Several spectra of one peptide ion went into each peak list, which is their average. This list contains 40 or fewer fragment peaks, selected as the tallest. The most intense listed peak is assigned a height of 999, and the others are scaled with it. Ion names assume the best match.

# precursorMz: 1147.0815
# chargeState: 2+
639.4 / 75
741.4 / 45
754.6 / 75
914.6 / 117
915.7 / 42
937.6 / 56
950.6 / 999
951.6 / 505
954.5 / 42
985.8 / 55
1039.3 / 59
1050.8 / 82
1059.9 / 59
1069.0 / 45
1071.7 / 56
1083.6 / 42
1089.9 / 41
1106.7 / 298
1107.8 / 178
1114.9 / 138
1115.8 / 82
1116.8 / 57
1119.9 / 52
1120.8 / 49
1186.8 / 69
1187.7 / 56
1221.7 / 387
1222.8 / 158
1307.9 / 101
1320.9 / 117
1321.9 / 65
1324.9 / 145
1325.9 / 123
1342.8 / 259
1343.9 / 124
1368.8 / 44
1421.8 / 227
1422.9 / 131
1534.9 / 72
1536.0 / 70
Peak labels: {"y5": 639.4, "b8-H2O": 741.4, "y6": 754.6, "y8": 950.6, "y8+i": 951.6, "y10": 1106.7, "y10+i": 1107.8, "b12": 1187.7, "y11": 1221.7, "y11+i": 1222.8, "y12": 1320.9, "y12+i": 1321.9, "y13": 1421.8, "y13+i": 1422.9, "y14": 1534.9, "y14+i": 1536.0}
Match: ISGVESN[Deamidated]ALTVDGVPVDSYLTR
Confidence: strong
Modified residues: deamidation on N7 | Share of listed intensity explained: 64% | Protein match: V-type proton ATPase subunit C (VHA-C, Q9SDS7) | Residues: 83-104 | Species: Arabidopsis thaliana | Stretches of unproven order: I1-A8, G13-V14, P15-V16, S18-R22

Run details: The sample was taken from Arabidopsis thaliana. Tandem mass spectra were obtained by CID. Fragment m/z values are accurate only to about 0.5.